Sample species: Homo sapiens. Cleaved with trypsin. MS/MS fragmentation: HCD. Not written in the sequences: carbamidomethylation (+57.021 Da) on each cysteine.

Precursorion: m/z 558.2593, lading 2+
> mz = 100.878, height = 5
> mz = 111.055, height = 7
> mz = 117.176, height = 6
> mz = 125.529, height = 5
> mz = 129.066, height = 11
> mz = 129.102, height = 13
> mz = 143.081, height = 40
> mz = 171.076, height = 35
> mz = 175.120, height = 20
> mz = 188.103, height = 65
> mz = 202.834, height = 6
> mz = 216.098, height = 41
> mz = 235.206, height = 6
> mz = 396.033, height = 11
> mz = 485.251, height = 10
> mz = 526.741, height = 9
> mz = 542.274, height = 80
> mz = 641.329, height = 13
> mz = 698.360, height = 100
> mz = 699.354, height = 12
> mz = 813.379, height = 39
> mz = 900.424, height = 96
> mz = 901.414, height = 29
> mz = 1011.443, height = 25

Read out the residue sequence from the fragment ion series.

With m/z 558.2593 and charge 2+, the precursor has a neutral mass of 1114.504 Da.

The y ladder begins at 19.018 (water plus a proton) and is read from the C-terminus:
y1 175.120: +156.102 = R
y3 485.251: +310.131 = maybe F + Y; order not shown
y4 542.274: +57.023 = G
y5 641.329: +99.055 = V
y6 698.360: +57.031 = G
y7 813.379: +115.019 = D
y8 900.424: +87.045 = S
Step from the final y ion to the whole peptide (MH+): 215.09 = maybe N + T, or Q + S; order not shown

Together the steps give (215.09 Da)SDGVG(310.131 Da)R, with each open stretch written as its mass.

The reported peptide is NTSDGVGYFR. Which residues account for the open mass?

The gap of 215.09 is NT, calculated 215.091.
The gap of 310.131 is YF, calculated 310.132.
The whole peptide comes to 1114.504 Da, against 1114.504 measured.

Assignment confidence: confident
Ions assigned:
mz,ion
175.120,y1
188.103,a2
216.098,b2
485.251,y3
542.274,y4
641.329,y5
698.360,y6
813.379,y7
900.424,y8